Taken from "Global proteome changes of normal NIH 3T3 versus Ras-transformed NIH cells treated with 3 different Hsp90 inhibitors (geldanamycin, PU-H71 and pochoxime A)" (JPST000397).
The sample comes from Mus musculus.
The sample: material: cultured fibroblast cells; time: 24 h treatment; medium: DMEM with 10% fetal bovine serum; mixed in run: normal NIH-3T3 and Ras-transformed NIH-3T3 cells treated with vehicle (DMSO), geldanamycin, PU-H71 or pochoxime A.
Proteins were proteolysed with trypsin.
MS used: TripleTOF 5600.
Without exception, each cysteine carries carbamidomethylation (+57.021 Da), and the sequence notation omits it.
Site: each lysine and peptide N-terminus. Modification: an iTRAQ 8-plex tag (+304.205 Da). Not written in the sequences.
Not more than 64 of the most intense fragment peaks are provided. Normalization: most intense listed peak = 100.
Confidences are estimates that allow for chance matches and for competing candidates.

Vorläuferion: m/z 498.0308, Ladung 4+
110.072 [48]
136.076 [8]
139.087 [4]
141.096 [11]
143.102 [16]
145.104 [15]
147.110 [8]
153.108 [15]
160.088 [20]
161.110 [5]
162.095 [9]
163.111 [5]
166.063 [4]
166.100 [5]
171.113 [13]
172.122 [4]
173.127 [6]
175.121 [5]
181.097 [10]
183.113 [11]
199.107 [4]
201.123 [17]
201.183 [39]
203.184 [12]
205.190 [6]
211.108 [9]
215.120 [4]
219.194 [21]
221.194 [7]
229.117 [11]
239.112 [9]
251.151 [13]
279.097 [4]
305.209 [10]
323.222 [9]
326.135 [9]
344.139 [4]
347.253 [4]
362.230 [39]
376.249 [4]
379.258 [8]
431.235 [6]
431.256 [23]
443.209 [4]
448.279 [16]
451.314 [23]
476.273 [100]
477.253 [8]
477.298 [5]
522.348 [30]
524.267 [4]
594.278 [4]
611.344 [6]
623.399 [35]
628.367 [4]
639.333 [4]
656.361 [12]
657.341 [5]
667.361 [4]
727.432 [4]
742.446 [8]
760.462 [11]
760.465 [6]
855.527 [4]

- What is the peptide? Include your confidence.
  GNPTVEVDLHTAK
Confidence in the match: probable, 90%

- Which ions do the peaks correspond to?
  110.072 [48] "H immonium"
136.076 [8] "?"
139.087 [4] "?"
141.096 [11] "?"
143.102 [16] "?"
145.104 [15] "?"
147.110 [8] "?"
153.108 [15] "?"
160.088 [20] "?"
161.110 [5] "?"
162.095 [9] "?"
163.111 [5] "?"
166.063 [4] "?"
166.100 [5] "?"
171.113 [13] "PT-CO internal"
172.122 [4] "?"
173.127 [6] "TV-CO internal"
175.121 [5] "?"
181.097 [10] "PT-H2O internal"
183.113 [11] "TV-H2O internal"
199.107 [4] "PT internal"
201.123 [17] "TV internal"
201.183 [39] "?"
203.184 [12] "?"
205.190 [6] "?"
211.108 [9] "VE-H2O internal"
215.120 [4] "?"
219.194 [21] "?"
221.194 [7] "?"
229.117 [11] "VE internal"
239.112 [9] "HT internal"
251.151 [13] "?"
279.097 [4] "?"
305.209 [10] "intact tag"
323.222 [9] "?"
326.135 [9] "EVD-H2O internal"
344.139 [4] "EVD internal"
347.253 [4] "?"
362.230 [39] "b1+"
376.249 [4] "?"
379.258 [8] "?"
431.235 [6] "?"
431.256 [23] "?"
443.209 [4] "VEVD internal"
448.279 [16] "a2+"
451.314 [23] "y1+"
476.273 [100] "b2+"
477.253 [8] "?"
477.298 [5] "?"
522.348 [30] "y2+"
524.267 [4] "?"
594.278 [4] "?"
611.344 [6] "?"
623.399 [35] "y3+"
628.367 [4] "?"
639.333 [4] "?"
656.361 [12] "b4-H2O+"
657.341 [5] "b4-NH3+"
667.361 [4] "?"
727.432 [4] "?"
742.446 [8] "y4-H2O+"
760.462 [11] "y4+"
760.465 [6] "?"
855.527 [4] "y5-H2O+"

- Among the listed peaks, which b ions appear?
  b1 and b2.